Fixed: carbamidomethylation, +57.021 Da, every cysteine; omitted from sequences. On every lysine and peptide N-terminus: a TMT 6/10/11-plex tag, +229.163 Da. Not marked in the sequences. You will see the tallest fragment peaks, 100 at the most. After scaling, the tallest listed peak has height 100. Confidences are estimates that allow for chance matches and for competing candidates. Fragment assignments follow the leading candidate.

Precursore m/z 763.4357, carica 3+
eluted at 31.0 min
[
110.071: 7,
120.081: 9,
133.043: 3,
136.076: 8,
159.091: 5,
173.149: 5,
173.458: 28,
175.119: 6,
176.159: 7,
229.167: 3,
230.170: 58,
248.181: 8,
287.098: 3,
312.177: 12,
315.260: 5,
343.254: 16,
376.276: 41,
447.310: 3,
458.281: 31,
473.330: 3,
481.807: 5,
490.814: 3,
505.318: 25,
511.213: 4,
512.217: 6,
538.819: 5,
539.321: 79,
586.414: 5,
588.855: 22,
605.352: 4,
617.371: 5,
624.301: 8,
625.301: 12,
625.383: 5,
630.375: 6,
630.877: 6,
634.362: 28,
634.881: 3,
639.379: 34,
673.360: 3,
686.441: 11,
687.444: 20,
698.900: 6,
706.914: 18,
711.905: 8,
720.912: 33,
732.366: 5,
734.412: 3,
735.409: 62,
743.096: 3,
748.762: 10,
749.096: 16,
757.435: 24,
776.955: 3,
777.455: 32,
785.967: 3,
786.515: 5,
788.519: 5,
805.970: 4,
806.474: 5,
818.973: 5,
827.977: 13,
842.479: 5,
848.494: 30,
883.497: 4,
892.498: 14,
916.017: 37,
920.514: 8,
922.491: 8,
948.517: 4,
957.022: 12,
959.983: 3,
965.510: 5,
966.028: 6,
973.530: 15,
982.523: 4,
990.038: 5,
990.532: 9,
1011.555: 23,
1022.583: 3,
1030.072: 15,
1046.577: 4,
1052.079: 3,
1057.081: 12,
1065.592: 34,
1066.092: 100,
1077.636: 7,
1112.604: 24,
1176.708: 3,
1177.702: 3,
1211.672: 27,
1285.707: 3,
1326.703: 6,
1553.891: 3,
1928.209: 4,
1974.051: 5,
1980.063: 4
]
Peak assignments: y1+ +K (376.276); y2+ +E (505.318); y3+ +E (634.362); y4+ +T (735.409); y5+ +L (848.494); y6+ +Y (1011.555); y7+ +T (1112.604); y8+ +V (1211.672); y9+ +D (1326.703); y10++ +K (842.479); y11++ +F (916.017); y12++ +D (973.530); b1+ +I (343.254); b2+ +D (458.281); b3+ +F (605.352); b4++ +K (481.807); b5+ +D (1077.636); b5++ (539.321); b6+ +V (1176.708); b6++ (588.855); b7++ +T (639.379); b8++ +Y (720.912); b9+ +L (1553.891); b9++ (777.455); b10++ +T (827.977); b11++ +E (892.498); b12++ +E (957.022); b7-H2O++ (630.375); b8-H2O++ (711.905); b10-H2O++ (818.973); b11-H2O++ (883.497); a1+ (315.260); parent-H2O+++ (757.435); imm F (120.081); imm Y (136.076); cleaved tag (230.170); b7-H2O++ isotope (630.877); b6+ isotope (1177.702)
Hits: {"IDFKDVTYLTEEK": "99%"}
PTMs: only the fixed ones | Precursor mass error: -2.9 ppm | Organism: Homo sapiens | Observed mass: 2287.285 Da | Order taken from the database: none

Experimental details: The sample derives from Homo sapiens. Sample conditions: material: sperm from semen; clinical group: normal. The sample was digested using trypsin. Acquisition details: instrument Orbitrap Fusion, fragmentation HCD.